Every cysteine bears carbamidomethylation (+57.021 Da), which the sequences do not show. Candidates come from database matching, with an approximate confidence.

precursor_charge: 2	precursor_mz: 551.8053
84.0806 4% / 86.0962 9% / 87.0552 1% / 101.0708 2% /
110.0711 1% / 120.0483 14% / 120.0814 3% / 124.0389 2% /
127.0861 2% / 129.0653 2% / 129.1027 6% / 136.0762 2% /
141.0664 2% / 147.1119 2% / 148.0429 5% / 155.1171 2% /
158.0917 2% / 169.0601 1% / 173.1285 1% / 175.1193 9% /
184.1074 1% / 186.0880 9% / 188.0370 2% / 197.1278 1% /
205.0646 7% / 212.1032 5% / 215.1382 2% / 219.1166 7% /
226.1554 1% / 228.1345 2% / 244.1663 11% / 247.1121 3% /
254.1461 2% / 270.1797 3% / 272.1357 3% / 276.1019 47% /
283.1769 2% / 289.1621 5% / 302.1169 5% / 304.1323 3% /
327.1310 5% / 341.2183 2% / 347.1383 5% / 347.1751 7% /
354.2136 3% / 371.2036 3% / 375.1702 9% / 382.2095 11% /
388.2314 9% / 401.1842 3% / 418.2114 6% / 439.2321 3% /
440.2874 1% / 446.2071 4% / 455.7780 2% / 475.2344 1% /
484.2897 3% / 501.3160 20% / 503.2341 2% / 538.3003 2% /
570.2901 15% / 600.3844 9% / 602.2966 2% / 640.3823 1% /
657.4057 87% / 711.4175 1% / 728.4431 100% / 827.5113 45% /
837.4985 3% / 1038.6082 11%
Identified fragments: 175.12: y1 +R, 289.16: y2 +N, 388.23: y3 +V, 501.32: y4 +I, 600.38: y5 +V, 657.41: y6 +G, 728.44: y7 +A, 827.51: y8 +V, 129.07: b2 +AG, 276.10: b3 +M[+15.9949], 375.17: b4 +V, 446.21: b5 +A, 503.23: b6 +G, 602.30: b7 +V, 158.09: y1-17, 272.14: y2-17, 371.20: y3-17, 484.29: y4-17, 640.38: y6-17, 711.42: y7-17, 212.10: b3-64, 382.21: b5-64, 439.23: b6-64, 538.30: b7-64, 101.07: a2, 347.18: a4, 418.21: a5, 475.23: a6, 205.06: int(GM[+15.9949]), 219.12: int(M[+15.9949]V-28), 228.13: int(VAG), 247.11: int(M[+15.9949]V), 270.18: int(GVI), 304.13: int(GM[+15.9949]V), 341.22: int(AGVI), 86.10: L/I immonium, 87.06: N immonium
Peptide call: AGM[+15.9949]VAGVIVNR, very high
Mods: oxidation on M3; Chemical formula: C46H83N15O14S; Monoisotopic mass: 1101.5965 Da; Bonds covered: 9 of 10; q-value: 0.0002; Measured neutral mass: 1101.596 Da; Order not fixed by the main ion series: A1-G2

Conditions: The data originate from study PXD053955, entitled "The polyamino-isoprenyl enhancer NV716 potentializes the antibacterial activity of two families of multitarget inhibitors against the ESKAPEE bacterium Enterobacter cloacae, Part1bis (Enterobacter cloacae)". Origin (species): Enterobacter cloacae. Sample details: strain: ATCC 23355; material: cell lysate; extract: streptavidin enrichment of click-labelled proteins. Cleaved with trypsin. For these measurements the instrument was Q Exactive Plus. The software merged each recognised isotope cluster into one peak at charge 1.